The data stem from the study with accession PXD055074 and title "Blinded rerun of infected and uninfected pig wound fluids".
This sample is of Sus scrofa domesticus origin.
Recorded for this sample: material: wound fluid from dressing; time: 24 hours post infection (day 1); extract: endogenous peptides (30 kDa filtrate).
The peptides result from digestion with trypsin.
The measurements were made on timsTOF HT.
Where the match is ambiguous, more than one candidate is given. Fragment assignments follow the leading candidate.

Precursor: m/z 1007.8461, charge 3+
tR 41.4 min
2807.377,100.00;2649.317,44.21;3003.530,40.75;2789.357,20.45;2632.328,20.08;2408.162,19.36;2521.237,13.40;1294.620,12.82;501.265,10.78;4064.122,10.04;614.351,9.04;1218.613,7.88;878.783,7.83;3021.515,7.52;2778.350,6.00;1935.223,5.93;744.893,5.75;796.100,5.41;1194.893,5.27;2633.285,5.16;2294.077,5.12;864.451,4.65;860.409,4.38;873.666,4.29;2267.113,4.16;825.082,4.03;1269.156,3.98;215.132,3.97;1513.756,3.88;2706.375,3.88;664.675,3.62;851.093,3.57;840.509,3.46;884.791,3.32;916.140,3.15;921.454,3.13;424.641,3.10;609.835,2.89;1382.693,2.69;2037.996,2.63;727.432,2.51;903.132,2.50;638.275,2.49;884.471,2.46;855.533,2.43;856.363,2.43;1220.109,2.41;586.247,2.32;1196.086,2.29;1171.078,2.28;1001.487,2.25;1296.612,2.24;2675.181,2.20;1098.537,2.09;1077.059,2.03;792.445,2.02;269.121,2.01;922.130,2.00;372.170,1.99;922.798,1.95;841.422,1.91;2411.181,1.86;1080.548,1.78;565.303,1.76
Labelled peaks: 2807.38 is b26; 2649.32 is b24; 2789.36 is b26-H2O; 2632.33 is b24-NH3; 2408.16 is b22; 2521.24 is b23; 1294.62 is b12; 501.27 is y5; 614.35 is y6; 3021.52 is p; 2633.29 is y25-NH3; 864.45 is y16^2; 2706.38 is b25; 840.51 is y8; 727.43 is y7; 1220.11 is y23-NH3^2; 1196.09 is b22-NH3^2; 372.17 is b3
Proposed peptide: EEIPPADLSDQVPDTESETKILLQGTPV (90%)
Calculated monoisotopic mass: 3020.5078 Da